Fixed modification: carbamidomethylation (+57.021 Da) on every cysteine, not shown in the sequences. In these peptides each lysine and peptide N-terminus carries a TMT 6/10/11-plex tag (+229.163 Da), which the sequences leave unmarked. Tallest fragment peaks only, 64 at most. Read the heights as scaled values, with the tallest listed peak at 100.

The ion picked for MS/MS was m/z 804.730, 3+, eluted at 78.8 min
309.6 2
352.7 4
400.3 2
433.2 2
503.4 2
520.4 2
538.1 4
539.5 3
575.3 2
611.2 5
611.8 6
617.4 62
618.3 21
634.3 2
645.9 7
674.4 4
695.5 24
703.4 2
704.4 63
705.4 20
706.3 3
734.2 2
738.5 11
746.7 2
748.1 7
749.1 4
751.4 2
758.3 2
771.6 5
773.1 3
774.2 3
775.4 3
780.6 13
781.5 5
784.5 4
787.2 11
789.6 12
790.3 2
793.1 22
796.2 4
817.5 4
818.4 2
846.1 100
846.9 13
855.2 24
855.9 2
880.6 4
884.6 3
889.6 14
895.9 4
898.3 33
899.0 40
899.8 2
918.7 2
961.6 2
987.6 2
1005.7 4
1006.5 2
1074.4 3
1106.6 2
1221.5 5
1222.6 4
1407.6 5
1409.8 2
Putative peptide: DCEDPNNFSVSTLSPSGK (0.99)
Mods: only the fixed ones; Molecular formula: C96[13C]8H164N24[15N]2O37S; Theoretical neutral mass: 2411.1680 Da; Intensity explained: 66%; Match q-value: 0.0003; Protein: 1-phosphatidylinositol 4,5-bisphosphate phosphodiesterase eta-2 (PLCH2, O75038); Residues: 532-549; Protein's organism: Homo sapiens; Stretches of unproven order: D1-E3, D4-N7, S9-V10, G17-K18
Annotation: y5(2+) (352.7) | y2 (433.2) | y3 (520.4) | y4 (617.4) | y4 13C (618.3) | b3 (634.3) | b9-18(2+) (645.9) | b10-18(2+) (695.5) | y5 (704.4) | y5 13C (705.4) | b12-18(2+) (789.6) | y6 (817.5) | y6 13C (818.4) | b13-18(2+) (846.1) | b13(2+) (855.2) | b14-18(2+) (889.6) | b14(2+) (898.3) | y7 (918.7) | y8-18 (987.6) | y8 (1005.7) | y8 13C (1006.5) | b7 (1074.4) | b8 (1221.5) | b8 13C (1222.6) | b10 (1407.6)

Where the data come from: The origin of the sample is Homo sapiens. The sample: fraction: 17. Digestion of the proteins employed trypsin. Fragment spectra were generated by CID and measured on Orbitrap Fusion Lumos. MS2 resolution: low (0.5 m/z tolerance).